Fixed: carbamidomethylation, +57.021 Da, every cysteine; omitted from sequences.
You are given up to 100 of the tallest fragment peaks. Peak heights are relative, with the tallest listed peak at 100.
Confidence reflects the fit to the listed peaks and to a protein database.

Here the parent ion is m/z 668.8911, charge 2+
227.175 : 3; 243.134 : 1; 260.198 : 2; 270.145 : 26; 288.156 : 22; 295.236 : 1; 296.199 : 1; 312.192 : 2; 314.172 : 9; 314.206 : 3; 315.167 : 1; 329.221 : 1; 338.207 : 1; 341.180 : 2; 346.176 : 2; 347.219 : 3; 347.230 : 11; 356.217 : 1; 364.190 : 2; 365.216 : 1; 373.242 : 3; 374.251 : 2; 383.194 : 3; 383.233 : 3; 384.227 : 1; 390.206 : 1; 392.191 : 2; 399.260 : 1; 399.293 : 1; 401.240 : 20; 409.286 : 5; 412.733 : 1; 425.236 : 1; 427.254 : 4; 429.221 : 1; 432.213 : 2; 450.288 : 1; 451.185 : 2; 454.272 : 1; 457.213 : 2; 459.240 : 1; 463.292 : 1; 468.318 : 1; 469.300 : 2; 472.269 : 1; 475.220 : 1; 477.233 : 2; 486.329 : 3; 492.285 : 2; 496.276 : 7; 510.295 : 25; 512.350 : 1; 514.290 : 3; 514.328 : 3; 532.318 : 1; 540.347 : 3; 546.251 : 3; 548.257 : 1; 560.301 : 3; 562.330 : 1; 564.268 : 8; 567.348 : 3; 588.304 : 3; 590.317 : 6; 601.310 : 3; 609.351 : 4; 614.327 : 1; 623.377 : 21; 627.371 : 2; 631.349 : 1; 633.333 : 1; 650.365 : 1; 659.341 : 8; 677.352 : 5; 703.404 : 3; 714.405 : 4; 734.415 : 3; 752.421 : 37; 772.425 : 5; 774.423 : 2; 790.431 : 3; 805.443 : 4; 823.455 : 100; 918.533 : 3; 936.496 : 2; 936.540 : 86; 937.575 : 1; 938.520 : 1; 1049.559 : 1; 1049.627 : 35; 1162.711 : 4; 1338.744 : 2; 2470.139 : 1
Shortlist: {"SSLLLAEIYSLK": "confident"}
Mass error: +2.0 ppm | Matched intensity: 76%
Fragment annotation:
227.18 → int LL
243.13 → int EI
260.20 → y2
270.15 → b3-H2O
288.16 → b3
296.20 → int SLL-H2O
314.17 → int LAE
314.21 → int SLL
329.22 → y3-H2O
346.18 → int IYS-H2O
347.23 → y3
364.19 → int IYS
383.23 → b4-H2O
401.24 → b4
427.25 → int LLAE
477.23 → int AEIY
486.33 → a5
492.29 → y4-H2O
510.30 → y4
514.33 → b5
567.35 → b6-H2O
623.38 → y5
714.41 → b7
734.42 → y6-H2O
752.42 → y6
805.44 → y7-H2O
823.46 → y7
918.53 → y8-H2O
936.54 → y8
1049.63 → y9
1162.71 → y10

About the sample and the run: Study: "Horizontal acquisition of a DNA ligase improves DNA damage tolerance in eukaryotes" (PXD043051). The sample is from Adineta vaga. Experimental condition: material: whole animal soluble protein extract. Proteins were proteolysed with trypsin. MS used: timsTOF Pro.